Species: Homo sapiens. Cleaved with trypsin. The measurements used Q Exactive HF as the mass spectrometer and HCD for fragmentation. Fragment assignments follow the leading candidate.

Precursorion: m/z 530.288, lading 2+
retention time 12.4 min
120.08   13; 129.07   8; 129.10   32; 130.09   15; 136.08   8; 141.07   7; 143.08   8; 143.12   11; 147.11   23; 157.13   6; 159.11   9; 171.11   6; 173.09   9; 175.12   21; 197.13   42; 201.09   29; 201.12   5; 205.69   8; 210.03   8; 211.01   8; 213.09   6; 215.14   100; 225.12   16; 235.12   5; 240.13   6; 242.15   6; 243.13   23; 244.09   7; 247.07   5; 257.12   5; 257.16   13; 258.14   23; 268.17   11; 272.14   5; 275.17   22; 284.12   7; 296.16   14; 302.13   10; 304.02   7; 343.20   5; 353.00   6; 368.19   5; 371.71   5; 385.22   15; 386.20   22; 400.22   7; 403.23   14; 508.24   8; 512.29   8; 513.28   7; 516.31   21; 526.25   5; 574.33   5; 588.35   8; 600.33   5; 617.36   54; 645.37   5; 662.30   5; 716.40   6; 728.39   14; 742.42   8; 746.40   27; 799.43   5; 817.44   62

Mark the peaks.
y1 +K	147.11
y2 +Q	275.17
y3 +Q	403.23
y4 +L	516.31
y5 +T	617.36
y6 +E	746.40
y7 +A	817.44
b2 +EL	243.13
y1-H2O	129.10
y1-NH3	130.09
y2-H2O	257.16
y2-NH3	258.14
y3-H2O	385.22
y3-NH3	386.20
y5-NH3	600.33
y6-H2O	728.39
y7-H2O	799.43
y7-H2O²⁺	400.22
b2-H2O	225.12
b3-H2O	296.16
b5-H2O	526.25
a2	215.14
int. AE-CO	173.09
int. AE	201.09
int. LQ	242.15
int. QQ	257.12
int. AET-H2O	284.12
int. AET	302.13
int. TLQ	343.20

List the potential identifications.
ELAETLQQK
Estimated confidence: confident
Also possible: -

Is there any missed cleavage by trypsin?
Zero missed sites.

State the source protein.
Putative peptidyl-tRNA hydrolase PTRHD1 (PTRHD1, Q6GMV3), residues 93 to 101.

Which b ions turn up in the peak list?
b2.

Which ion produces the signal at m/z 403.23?
m/z 403.23 corresponds to y3, i.e. the last 3 residues (QQK), charge 1+.